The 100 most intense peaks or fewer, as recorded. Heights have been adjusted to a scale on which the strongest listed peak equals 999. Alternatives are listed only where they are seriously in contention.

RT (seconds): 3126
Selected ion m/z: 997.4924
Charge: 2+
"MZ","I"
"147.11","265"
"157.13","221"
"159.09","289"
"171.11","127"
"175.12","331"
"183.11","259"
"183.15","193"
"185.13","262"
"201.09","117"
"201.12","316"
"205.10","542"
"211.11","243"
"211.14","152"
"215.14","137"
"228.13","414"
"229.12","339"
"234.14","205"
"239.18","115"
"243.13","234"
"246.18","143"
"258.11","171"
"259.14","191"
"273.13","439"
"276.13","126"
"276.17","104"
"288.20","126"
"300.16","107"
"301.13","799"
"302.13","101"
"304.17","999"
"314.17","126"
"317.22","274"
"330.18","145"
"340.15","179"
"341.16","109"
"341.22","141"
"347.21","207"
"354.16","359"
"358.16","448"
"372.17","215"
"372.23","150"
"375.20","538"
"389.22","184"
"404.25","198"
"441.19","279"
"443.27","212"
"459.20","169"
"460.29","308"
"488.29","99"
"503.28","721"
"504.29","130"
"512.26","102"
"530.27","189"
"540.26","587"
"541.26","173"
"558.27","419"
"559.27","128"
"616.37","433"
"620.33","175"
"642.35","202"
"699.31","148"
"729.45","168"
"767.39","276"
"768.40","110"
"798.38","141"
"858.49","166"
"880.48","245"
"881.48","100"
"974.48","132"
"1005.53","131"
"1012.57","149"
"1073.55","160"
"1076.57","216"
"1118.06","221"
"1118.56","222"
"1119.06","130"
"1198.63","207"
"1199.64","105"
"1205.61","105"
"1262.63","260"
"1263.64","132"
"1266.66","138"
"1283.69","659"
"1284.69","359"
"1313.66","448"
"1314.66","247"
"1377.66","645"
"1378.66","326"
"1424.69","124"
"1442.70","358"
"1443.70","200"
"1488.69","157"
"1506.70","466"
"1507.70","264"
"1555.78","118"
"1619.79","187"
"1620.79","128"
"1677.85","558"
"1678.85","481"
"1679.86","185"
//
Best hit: FGVALEN(deam)GEAM(ox)EIIGEAVK
Conf.: high, 99%
Mods: deamidation on N7 and oxidation on M11
Molecular formula: C87H140N20O31S
Precursor mass error: -0.6 ppm
Matched intensity: 46%
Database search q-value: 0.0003
Organism: Acetivibrio thermocellus
Stretches of unproven order: F1-G2, G15-E16
Assigned peaks:
mz,ion
147.11,y1 +K
246.18,y2 +V
317.22,y3 +A
503.28,y5 +GE
616.37,y6 +I
729.45,y7 +I
858.49,y8 +E
1005.53,y9 +M(ox)
1076.57,y10 +A
1205.61,y11 +E
1262.63,y12 +G
1377.66,y13 +N(deam)
1506.70,y14 +E
1619.79,y15 +L
205.10,b2 +FG
304.17,b3 +V
375.20,b4 +A
488.29,b5 +L
1012.57,y10-64
530.27,y10-17^2+
1198.63,y12-64
1313.66,y13-64
1442.70,y14-64
1488.69,y14-18
1555.78,y15-64
276.17,a3
347.21,a4
460.29,a5
228.13,int GVA
258.11,int GEA
300.16,int IGE
314.17,int ALE
340.15,int LEN(deam)-18
341.22,int GVAL
358.16,int LEN(deam)
504.29,y5 isotope
1199.64,y12-64 isotope
1263.64,y12 isotope
1314.66,y13-64 isotope
1378.66,y13 isotope
1443.70,y14-64 isotope
1507.70,y14 isotope
1620.79,y15 isotope

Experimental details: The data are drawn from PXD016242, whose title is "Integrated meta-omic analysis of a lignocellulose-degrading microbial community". Digestion: trypsin. The instrument in this experiment was Q Exactive; ions were fragmented by HCD.